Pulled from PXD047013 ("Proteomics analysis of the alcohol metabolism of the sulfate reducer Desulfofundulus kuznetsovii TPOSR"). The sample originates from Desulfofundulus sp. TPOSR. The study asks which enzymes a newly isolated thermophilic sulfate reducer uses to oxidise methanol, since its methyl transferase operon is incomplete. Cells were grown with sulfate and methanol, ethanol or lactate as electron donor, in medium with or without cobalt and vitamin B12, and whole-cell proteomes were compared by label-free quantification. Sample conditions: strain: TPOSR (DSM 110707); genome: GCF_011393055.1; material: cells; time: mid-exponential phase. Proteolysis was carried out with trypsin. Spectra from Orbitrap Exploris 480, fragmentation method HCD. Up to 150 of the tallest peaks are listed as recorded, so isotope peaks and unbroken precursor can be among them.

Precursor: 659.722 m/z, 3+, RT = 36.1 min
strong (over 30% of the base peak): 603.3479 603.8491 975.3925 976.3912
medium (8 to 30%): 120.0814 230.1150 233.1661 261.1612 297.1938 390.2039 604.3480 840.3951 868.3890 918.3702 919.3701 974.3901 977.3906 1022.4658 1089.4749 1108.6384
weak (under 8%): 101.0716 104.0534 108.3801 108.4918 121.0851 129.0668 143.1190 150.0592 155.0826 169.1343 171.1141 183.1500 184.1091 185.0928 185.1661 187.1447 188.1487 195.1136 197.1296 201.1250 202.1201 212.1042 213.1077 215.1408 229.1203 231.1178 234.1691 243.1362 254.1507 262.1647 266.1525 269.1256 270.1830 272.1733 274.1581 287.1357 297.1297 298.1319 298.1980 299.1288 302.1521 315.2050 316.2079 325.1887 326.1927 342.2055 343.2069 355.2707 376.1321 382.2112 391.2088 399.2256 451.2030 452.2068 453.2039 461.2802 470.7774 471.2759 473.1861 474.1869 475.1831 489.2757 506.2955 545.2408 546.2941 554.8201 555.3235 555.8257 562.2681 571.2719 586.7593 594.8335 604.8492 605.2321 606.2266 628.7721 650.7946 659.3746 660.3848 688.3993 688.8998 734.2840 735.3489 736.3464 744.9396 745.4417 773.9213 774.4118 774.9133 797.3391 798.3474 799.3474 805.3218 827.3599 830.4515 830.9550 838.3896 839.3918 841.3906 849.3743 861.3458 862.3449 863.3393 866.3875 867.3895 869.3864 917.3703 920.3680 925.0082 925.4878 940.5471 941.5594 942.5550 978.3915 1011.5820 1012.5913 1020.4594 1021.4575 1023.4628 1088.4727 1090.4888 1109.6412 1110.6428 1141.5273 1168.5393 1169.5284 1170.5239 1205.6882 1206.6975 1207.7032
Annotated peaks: 603.35 is y11^2, 603.85 is y11^2 isotope, 120.08 is immonium F, 604.35 is y11^2 2nd isotope, 390.20 is b3, 261.16 is b2, 297.19 is int(KAP), 233.17 is a2, 1108.64 is y10, 1205.69 is y11, 940.55 is y8, 1109.64 is y10 isotope, 554.82 is y10^2, 1206.70 is y11 isotope, 470.78 is y8^2, 298.20 is int(KAP) isotope, 489.28 is b4, 266.15 is int(PPA), 555.32 is y10^2 isotope, 104.05 is immonium M, 471.28 is y8^2 isotope, 121.09 is immonium F isotope, 342.21 is int(LEV), 688.90 is y13^2 isotope, 270.18 is int(VIG), 688.40 is y13^2, 1011.58 is y9, 745.44 is y14^2 isotope, 604.85 is y11^2 3rd isotope, 234.17 is a2 isotope, 744.94 is y14^2, 391.21 is b3 isotope, 101.07 is immonium Q, 1207.70 is y11 2nd isotope, 399.23 is int(EVIG), 555.83 is y10^2 2nd isotope, 461.28 is a4, 262.16 is b2 isotope, 594.83 is y11-NH3^2, 1110.64 is y10 2nd isotope, 272.17 is y2, 1012.59 is y9 isotope, 506.30 is y9^2
Top candidate: FLEVIGLPPAPQMIKAPR (99%)
PTMs: none | Elemental formula: C93H153N23O22S | Calculated monoisotopic mass: 1976.1281 Da | Bonds covered: 9 of 17